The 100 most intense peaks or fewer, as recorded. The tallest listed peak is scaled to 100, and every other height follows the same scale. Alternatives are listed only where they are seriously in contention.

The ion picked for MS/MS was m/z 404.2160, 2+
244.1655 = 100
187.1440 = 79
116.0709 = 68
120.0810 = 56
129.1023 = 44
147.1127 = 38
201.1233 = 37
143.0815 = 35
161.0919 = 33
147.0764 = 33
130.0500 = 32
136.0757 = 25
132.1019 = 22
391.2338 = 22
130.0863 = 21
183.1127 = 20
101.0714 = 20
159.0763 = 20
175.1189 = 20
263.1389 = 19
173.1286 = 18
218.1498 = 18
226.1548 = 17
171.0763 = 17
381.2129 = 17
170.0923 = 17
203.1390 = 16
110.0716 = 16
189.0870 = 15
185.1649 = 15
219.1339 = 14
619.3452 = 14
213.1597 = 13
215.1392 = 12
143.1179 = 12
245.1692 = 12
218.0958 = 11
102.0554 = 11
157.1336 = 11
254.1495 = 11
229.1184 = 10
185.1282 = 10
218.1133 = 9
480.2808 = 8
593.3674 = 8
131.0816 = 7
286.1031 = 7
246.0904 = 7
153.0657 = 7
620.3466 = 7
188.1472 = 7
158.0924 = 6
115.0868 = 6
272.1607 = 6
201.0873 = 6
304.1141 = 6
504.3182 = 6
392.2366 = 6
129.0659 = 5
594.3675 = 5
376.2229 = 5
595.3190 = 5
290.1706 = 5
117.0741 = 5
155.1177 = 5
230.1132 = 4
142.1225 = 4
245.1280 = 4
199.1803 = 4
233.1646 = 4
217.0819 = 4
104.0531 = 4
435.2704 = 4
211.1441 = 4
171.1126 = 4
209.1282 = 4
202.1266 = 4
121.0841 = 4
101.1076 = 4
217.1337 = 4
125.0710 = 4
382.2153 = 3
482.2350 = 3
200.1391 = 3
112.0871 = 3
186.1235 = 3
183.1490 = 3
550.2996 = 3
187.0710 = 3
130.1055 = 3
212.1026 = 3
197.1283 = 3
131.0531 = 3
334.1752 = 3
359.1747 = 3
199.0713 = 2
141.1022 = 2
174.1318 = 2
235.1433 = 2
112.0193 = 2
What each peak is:
101.1076: imm(K)
120.0810: imm(F)
121.0841: imm(F) isotope
129.1023: y1-H2O
130.0863: y1-NH3
130.1055: y1-H2O isotope
147.1127: y1
161.0919: a2
171.0763: b2-H2O
189.0870: b2
226.1548: y2-H2O
244.1655: y2
245.1692: y2 isotope
286.1031: b3-H2O
304.1141: b3
391.2338: y3
392.2366: y3 isotope
504.3182: y4
619.3452: y5
620.3466: y5 isotope
Proposed peptide: STDIFPK 0.98
Modified residues: none
Elemental formula: C37H58N8O12
Monoisotopic mass: 806.4174 Da
Precursor mass error: +0.0 ppm
Matched intensity: 33%
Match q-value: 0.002
Species: Synechococcus elongatus
Measured neutral mass: 806.417 Da

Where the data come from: The sample comes from Synechococcus elongatus PCC 7942 = FACHB-805. The protein sample was treated with trypsin for digestion. Measured on Q Exactive.